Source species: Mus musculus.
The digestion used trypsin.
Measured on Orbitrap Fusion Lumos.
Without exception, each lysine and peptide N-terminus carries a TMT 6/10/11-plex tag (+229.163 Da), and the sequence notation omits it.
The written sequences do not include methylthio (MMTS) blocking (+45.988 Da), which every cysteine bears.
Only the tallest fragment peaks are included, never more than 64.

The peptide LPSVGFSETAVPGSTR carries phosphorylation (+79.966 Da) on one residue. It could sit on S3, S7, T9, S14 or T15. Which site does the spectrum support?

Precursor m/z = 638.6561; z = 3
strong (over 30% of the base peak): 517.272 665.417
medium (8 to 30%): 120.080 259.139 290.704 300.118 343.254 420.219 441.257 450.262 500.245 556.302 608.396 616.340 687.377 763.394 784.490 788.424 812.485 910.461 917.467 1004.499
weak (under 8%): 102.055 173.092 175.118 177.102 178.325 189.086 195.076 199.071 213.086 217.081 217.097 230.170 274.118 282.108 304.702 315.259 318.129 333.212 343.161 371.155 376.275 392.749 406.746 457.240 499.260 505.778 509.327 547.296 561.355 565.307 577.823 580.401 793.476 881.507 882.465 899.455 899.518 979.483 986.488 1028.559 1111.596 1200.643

site: S3 | peptide: LPS(+79.97)VGFSETAVPGSTR. Looking at b5 at 763.394, b6 at 910.461 and y10 at 1004.499, the match is with S3, not with S7. Take b5 at 763.394, y8 at 788.424 and y10 at 1004.499: this evidence fits S3 and not T9. Checked against y5 at 517.272, y6 at 616.340 and y8 at 788.424: S3 fits, no fit for S14.

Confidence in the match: 99%
Annotation: y1 (175.118) | y4 (420.219) | y5 (517.272) | y5++ (259.139) | y6 (616.340) | y7 (687.377) | y8 (788.424) | y9 (917.467) | y10 (1004.499) | b1 (343.254) | b5 (763.394) | b6 (910.461) | y5-H2O (499.260) | y5-NH3 (500.245) | y9-H2O (899.455) | y10-H2O (986.488) | b3-H3PO4 (509.327) | b4-H3PO4 (608.396) | b5-H3PO4 (665.417) | b6-H3PO4 (812.485) | b7-H3PO4 (899.518) | b7-H2O (979.483) | b8-H3PO4 (1028.559) | b10-H3PO4 (1200.643) | a1 (315.259) | a6 (882.465) | TA internal (173.092) | ST internal (189.086) | SE-H2O internal (199.071) | SE internal (217.081) | SET-H2O internal (300.118) | SET internal (318.129) | PGST internal (343.161) | Imm-E (102.055) | Imm-F (120.080) | tag ion (230.170)